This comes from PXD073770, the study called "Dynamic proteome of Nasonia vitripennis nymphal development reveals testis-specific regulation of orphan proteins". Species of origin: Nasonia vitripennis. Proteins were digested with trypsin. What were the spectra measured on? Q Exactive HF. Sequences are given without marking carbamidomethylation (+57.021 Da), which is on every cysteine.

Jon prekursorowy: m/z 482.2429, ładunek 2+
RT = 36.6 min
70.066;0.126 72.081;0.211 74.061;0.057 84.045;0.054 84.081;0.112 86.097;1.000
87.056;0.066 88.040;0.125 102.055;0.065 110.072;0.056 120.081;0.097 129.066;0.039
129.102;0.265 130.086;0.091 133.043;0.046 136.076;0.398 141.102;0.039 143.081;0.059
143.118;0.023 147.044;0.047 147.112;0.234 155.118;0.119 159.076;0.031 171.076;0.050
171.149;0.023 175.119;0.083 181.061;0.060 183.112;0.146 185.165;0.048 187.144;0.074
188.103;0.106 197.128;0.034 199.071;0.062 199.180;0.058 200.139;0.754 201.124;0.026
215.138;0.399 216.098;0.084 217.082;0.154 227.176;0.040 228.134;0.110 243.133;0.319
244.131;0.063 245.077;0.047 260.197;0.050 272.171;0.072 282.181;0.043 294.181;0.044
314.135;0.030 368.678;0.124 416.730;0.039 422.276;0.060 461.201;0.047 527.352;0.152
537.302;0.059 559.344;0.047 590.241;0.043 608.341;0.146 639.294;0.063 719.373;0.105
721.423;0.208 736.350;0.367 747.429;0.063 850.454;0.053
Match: NLPSEFEK
P(correct): 90%
Monoisotopic mass: 962.4709 Da | Protein: Density-regulated protein (A0A7M6URA9) | Position in protein: 54-61 | Taxon: Nasonia vitripennis | Order not fixed by the main ion series: N1-L2, S4-E7
Annotated peaks: P immonium (70.066), E-H2O immonium (84.045), K-NH3 immonium (84.081), L/I immonium (86.097), a1 (87.056), E immonium (102.055), F immonium (120.081), y1-H2O (129.102), y1-NH3 (130.086), y1 (147.112), a2 (200.139), b2 (228.134), int. PSE (314.135), y6 2+ (368.678), int. PSEF (461.201), int. PSEFE (590.241), y5 (639.294), y6 (736.350)
Likely co-fragmented peptide: LEIADKFK (2+, m/z 482.28): b2 (243.133), y2 (294.181), y3 (422.276), y4 (537.302), y5 (608.341), y6 (721.423)